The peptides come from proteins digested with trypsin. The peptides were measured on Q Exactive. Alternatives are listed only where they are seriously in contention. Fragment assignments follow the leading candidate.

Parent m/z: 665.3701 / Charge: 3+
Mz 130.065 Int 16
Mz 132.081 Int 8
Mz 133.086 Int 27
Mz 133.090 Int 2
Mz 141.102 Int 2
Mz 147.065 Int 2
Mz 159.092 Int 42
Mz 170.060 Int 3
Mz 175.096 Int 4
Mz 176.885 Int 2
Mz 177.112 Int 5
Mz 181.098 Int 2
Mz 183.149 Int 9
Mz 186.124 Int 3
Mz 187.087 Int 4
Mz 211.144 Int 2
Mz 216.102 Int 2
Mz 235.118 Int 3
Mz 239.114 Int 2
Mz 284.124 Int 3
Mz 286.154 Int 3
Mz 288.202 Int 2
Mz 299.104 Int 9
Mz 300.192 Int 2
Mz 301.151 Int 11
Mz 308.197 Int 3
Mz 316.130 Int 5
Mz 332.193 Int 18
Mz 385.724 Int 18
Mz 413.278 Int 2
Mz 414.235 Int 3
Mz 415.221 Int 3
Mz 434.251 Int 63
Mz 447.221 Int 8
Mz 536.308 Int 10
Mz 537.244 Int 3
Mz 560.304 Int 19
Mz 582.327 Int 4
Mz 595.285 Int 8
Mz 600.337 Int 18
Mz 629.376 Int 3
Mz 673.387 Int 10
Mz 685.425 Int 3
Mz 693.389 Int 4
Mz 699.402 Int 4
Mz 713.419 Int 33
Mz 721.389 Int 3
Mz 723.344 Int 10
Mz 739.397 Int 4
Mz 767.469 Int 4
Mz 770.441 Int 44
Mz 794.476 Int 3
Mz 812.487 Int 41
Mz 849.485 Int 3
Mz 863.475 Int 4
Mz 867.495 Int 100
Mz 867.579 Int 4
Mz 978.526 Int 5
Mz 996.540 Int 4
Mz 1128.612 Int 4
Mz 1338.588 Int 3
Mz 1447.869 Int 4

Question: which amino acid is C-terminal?
K, that is, lysine.

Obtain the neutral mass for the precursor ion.
The neutral mass is 1993.088 Da, from (m/z − 1.00728) × 3.

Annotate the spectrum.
{"332.193": "y4", "447.221": "y5 +D", "560.304": "y6 +I", "673.387": "y7 +I", "770.441": "y8 +P", "385.724": "y8^2", "867.495": "y9 +P", "434.251": "y9^2", "996.540": "y10 +E", "536.308": "y15^3", "186.124": "b1 +[+57.0215]-K", "301.151": "b2 +D", "600.337": "b5 +SVL", "713.419": "b6 +L", "812.487": "b7 +V", "849.485": "y9-H2O", "978.526": "y10-H2O", "284.124": "b2-NH3", "582.327": "b5-H2O", "794.476": "b7-H2O", "685.425": "a6", "183.149": "int PI-CO", "211.144": "int PI", "286.154": "int VW", "300.192": "int SVL", "308.197": "int PPI", "316.130": "int WE", "413.278": "int SVLL", "415.221": "int DSVL", "159.092": "immonium W"}

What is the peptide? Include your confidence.
* [+57.0215]-KDSVLLVWEPPIIDGGAK 85%